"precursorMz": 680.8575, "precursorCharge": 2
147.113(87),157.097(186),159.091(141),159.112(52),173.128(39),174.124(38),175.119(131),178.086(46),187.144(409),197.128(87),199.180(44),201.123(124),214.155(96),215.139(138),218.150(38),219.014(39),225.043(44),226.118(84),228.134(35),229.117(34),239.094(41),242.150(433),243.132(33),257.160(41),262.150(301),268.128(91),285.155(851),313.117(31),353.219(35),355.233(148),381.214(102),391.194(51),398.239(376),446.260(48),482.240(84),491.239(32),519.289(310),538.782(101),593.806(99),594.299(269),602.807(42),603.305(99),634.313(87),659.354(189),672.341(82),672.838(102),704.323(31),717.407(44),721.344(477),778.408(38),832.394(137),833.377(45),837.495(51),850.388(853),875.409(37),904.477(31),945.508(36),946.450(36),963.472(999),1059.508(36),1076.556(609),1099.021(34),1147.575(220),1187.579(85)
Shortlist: {"[Carbamyl]-LQLLESDKESR": "80%", "another sequence or form": "20%"}
Matched peaks: 157.10 = b1 | 175.12 = y1 | 214.16 = internal QL-CO | 215.14 = internal LE-CO | 242.15 = internal QL | 243.13 = internal LE | 257.16 = a2 | 262.15 = y2 | 268.13 = b2-NH3 | 285.16 = b2 | 355.23 = internal QLL | 381.21 = b3-NH3 | 391.19 = y3 | 398.24 = b3 | 482.24 = y8++ | 519.29 = y4 | 538.78 = y9++ | 593.81 = b10++ | 594.30 = y10-NH3++ | 602.81 = y10++ | 634.31 = y5 | 672.34 = prec-NH3++ | 672.84 = prec-NH3++ M+1 | 704.32 = y6-NH3 | 721.34 = y6 | 850.39 = y7 | 946.45 = y8-NH3 | 963.47 = y8 | 1076.56 = y9 | 1187.58 = y10-NH3

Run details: The sample originates from Rattus norvegicus. Enzyme: trypsin. The instrument in this experiment was Q Exactive; ions were fragmented by HCD.